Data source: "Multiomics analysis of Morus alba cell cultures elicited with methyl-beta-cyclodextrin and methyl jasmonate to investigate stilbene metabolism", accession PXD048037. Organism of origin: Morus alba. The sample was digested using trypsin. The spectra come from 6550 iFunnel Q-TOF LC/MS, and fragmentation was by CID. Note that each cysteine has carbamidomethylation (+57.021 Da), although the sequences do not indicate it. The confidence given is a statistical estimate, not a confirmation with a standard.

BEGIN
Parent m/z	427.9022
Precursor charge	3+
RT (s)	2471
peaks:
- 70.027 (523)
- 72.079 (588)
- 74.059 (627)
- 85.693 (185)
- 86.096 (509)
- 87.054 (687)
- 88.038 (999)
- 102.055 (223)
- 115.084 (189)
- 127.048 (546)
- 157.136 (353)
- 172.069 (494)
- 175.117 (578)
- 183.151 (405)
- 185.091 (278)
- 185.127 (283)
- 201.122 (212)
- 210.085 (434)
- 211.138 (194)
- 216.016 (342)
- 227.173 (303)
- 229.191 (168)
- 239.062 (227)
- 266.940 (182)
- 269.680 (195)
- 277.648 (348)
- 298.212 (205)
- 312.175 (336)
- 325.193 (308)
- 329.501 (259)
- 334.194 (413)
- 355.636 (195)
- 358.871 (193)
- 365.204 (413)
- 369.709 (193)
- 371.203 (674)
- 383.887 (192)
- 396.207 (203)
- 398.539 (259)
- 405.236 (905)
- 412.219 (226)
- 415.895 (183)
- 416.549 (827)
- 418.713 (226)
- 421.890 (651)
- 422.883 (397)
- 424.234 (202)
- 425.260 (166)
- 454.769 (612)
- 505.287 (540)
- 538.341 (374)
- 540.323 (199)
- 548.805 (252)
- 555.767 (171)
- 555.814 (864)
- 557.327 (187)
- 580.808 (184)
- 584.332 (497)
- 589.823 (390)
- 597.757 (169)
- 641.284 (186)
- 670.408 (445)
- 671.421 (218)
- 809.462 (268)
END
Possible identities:
1) NGTTVAAELIHR 99%
Mods: none
Bond coverage: 10 of 11
Measured neutral mass: 1280.685 Da
Order not shown by the fragments: none
Labelled peaks:
V immonium	72.08
T immonium	74.06
L/I immonium	86.10
a1	87.05
E immonium	102.06
b2	172.07
y1	175.12
y4^2	269.68
y2	312.18
y5-18^2	325.19
y5^2	334.19
y7^2	405.24
y3	425.26
y8^2	454.77
y9^2	505.29
y4	538.34
y10^2	555.81
y11^2	584.33
y7	809.46